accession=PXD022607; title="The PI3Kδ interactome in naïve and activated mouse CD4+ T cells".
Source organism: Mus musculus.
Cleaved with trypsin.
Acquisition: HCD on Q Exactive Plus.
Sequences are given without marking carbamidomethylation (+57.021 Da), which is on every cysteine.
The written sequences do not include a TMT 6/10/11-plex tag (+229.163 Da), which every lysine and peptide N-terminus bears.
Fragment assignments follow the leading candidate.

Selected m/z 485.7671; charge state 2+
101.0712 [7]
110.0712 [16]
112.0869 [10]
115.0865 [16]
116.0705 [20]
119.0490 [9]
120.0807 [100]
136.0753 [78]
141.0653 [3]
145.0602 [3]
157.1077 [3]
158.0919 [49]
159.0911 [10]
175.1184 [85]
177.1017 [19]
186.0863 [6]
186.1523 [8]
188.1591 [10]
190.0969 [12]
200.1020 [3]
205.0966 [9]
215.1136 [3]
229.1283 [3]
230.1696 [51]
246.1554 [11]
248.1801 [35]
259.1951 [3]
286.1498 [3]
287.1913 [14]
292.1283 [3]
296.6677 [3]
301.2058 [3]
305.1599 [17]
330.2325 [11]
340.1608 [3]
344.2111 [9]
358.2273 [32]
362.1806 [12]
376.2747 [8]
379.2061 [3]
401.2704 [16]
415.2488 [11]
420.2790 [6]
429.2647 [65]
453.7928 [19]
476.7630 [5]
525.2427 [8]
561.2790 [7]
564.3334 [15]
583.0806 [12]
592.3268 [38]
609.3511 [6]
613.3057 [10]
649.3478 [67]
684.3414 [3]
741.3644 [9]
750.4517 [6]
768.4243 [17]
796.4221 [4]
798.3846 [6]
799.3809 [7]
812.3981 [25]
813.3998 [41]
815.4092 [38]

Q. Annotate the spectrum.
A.
- y1 +R, 175.1184
- y3 +GF, 379.2061
- y5 +AY, 613.3057
- y6 +A, 684.3414
- b1 +G, 287.1913
- b2 +A, 358.2273
- b3 +A, 429.2647
- b4 +Y, 592.3268
- b5 +G, 649.3478
- b6 +F, 796.4221
- y1-H2O, 157.1077
- y1-NH3, 158.0919
- y2-NH3, 305.1599
- y3-NH3, 362.1806
- y4-NH3, 525.2427
- a1, 259.1951
- a2, 330.2325
- a3, 401.2704
- a4, 564.3334
- a6, 768.4243
- prec-H2O++, 476.7630
- internal GF-CO, 177.1017
- internal GF, 205.0966
- internal AYG, 292.1283
- imm(R-NH3), 112.0869
- imm(F), 120.0807
- imm(Y), 136.0753
- intact tag, 230.1696

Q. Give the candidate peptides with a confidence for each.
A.
* GAAYGFR | 99%

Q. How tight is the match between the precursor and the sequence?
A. The deviation from the calculated m/z of 485.7690 is -4.0 ppm.

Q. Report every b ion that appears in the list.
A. b1, b2, b3, b4, b5 and b6.

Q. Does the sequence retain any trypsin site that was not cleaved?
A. The peptide contains none.